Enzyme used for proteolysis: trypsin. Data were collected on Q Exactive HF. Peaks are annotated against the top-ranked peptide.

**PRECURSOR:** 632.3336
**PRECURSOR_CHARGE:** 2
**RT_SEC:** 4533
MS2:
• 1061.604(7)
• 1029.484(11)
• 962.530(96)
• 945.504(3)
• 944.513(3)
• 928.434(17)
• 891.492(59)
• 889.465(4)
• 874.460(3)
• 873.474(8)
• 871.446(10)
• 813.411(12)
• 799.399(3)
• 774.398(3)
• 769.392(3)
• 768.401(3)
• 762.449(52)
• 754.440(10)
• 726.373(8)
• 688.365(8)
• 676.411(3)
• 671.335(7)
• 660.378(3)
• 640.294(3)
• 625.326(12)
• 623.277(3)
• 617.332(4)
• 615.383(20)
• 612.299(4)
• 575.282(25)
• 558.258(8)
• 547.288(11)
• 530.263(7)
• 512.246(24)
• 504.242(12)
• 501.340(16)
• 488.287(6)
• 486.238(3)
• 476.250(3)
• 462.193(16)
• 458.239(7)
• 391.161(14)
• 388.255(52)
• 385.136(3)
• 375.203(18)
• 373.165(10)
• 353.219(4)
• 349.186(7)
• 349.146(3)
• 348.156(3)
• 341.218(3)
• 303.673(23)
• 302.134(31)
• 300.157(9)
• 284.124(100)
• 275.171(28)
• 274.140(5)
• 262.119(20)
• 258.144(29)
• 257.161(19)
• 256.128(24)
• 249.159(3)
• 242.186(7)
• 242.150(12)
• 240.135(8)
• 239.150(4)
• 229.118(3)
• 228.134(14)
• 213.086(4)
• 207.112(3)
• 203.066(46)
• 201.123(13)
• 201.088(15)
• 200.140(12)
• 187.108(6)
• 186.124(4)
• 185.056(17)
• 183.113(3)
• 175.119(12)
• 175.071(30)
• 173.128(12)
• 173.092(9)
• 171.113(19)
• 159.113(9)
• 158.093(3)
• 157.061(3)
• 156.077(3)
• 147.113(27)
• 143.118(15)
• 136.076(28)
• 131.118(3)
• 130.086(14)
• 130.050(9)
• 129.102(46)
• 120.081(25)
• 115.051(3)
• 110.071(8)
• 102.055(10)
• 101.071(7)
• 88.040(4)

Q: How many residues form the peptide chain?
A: Number of residues: 11.

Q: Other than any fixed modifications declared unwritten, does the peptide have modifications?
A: The answer is no.

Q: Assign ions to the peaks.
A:
* 147.11 = y1+ +K
* 275.17 = y2+ +Q
* 388.26 = y3+ +L
* 501.34 = y4+ +I
* 615.38 = y5+ +N
* 762.45 = y6+ +F
* 891.49 = y7+ +E
* 962.53 = y8+ +A
* 1061.60 = y9+ +V
* 203.07 = b2+ +DS
* 302.13 = b3+ +V
* 129.10 = y1-H2O+
* 130.09 = y1-NH3+
* 257.16 = y2-H2O+
* 258.14 = y2-NH3+
* 873.47 = y7-H2O+
* 874.46 = y7-NH3+
* 944.51 = y8-H2O+
* 945.50 = y8-NH3+
* 185.06 = b2-H2O+
* 284.12 = b3-H2O+
* 88.04 = a1+
* 175.07 = a2+
* 274.14 = a3+
* 143.12 = VA-CO internal
* 159.11 = SV-CO internal
* 171.11 = VA internal
* 173.09 = AE-CO internal
* 187.11 = SV internal
* 200.14 = NI-CO internal
* 201.09 = AE internal
* 228.13 = NI internal
* 242.15 = LQ internal
* 262.12 = FN internal
* 300.16 = VAE internal
* 341.22 = NIL internal
* 348.16 = AEF internal
* 375.20 = FNI internal
* 391.16 = EFN internal
* 488.29 = FNIL internal
* 504.24 = EFNI internal
* 101.07 = Q immonium
* 102.06 = E immonium
* 120.08 = F immonium

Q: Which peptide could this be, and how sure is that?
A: DSVAEFNILQK
Probability correct: 99%
Not ruled out: none in contention

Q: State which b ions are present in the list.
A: b2 and b3.

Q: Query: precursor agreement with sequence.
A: Since the calculated m/z is 632.3326, the error works out to +1.6 ppm.

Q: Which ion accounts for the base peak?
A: m/z 284.124, ion b3-H2O+, the first 3 residues (DSV), charge 1+ after loss of water.